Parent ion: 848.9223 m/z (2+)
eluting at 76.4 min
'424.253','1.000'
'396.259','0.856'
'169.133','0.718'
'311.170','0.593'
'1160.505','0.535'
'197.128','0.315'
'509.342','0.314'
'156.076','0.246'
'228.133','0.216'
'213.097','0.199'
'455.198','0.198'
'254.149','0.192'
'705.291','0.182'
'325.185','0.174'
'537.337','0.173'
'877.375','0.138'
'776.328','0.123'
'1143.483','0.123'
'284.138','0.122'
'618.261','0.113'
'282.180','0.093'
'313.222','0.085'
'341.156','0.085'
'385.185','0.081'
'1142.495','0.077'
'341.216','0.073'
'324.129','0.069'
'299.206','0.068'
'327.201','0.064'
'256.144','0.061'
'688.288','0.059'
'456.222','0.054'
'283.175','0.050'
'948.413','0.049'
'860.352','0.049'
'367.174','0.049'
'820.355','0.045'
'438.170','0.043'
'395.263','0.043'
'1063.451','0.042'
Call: PVGGLIPWTASYNQGH
Posterior probability: 99%
Modifications: none
Chemical formula: C78H113N21O22
Precursor mass error: -4.0 ppm
Intensity explained: 92%
Bond coverage: 14 of 15
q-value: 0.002
Order not shown by the fragments: P1-V2
Fragment assignments:
  424.253 b5
  396.259 a5
  169.133 a2
  311.170 b4
  1160.505 y10
  197.128 b2
  509.342 a6
  156.076 y1
  228.133 int GGL
  213.097 y2
  455.198 y4
  254.149 b3
  705.291 y6
  537.337 b6
  877.375 y8
  776.328 y7
  1143.483 y10-17
  284.138 int PW
  618.261 y5
  341.156 y3
  385.185 int PWT
  1142.495 y10-18
  341.216 int GGLI
  324.129 y3-17
  327.201 int VGGL
  256.144 int PW-28
  456.222 int PWTA
  283.175 a4
  860.352 y8-17
  367.174 int PWT-18
  438.170 y4-17
  1063.451 y9

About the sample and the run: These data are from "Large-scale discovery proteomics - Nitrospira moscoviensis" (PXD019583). Sample species: Nitrospira moscoviensis. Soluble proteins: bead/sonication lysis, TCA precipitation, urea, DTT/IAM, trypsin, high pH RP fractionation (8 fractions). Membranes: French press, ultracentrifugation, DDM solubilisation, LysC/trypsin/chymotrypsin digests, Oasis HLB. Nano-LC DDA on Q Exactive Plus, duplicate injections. The sample: run type: fraction series; strain: M-1; genome: NZ_CP011801.1; material: cells; medium: NOB mineral salts medium with nitrite; setting: membrane bioreactor, steady state; extract: soluble protein fraction, high pH reversed-phase fractionated; fraction: high pH fraction 8. Enzyme used for proteolysis: trypsin.